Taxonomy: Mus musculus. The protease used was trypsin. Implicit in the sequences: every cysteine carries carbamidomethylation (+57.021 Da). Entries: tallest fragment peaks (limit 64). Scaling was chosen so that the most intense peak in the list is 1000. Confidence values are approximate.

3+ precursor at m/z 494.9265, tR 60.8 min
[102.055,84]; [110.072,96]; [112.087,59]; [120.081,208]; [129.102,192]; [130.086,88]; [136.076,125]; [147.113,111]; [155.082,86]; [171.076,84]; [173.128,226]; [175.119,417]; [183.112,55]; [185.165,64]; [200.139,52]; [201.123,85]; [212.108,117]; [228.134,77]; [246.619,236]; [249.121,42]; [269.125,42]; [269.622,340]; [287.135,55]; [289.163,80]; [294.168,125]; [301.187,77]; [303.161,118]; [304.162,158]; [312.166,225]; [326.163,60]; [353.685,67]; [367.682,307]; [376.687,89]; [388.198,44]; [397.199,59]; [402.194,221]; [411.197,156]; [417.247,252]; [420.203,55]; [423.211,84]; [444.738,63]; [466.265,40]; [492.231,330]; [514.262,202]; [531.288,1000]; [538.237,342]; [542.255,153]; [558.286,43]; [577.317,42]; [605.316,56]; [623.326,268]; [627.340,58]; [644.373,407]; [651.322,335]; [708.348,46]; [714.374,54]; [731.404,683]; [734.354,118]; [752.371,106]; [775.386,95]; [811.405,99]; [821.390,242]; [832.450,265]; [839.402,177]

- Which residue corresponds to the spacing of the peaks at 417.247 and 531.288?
  Measured gap 114.041 versus residue mass 114.043: a match to asparagine (N).

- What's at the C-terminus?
  Arginine, R.

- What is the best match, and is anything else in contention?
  {"RHES[+27.9949]LTSLNLER": "90%"}

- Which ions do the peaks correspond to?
  imm E	102.06
imm H	110.07
imm R-NH3	112.09
int. SL-CO	173.13
y1	175.12
int. SL-H2O	183.11
int. LN-CO	200.14
int. SL	201.12
b3++	212.11
int. LN	228.13
b4++	269.62
y2-NH3	287.14
b2	294.17
y2	304.16
b5++	326.16
b6-H2O++	367.68
b6++	376.69
b7-H2O++	411.20
y3	417.25
b7++	420.20
b3	423.21
y4-NH3	514.26
y4	531.29
b4	538.24
a5	623.33
y5-NH3	627.34
y5	644.37
b5	651.32
y6-NH3	714.37
y6	731.40
b6-H2O	734.35
b6	752.37
a7	811.41
b7-H2O	821.39
y7	832.45
b7	839.40

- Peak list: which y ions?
  y1, y2, y3, y4, y5, y6 and y7.

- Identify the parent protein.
  Protein FAM162A (Fam162a, Q9D6U8), residues 129 to 140.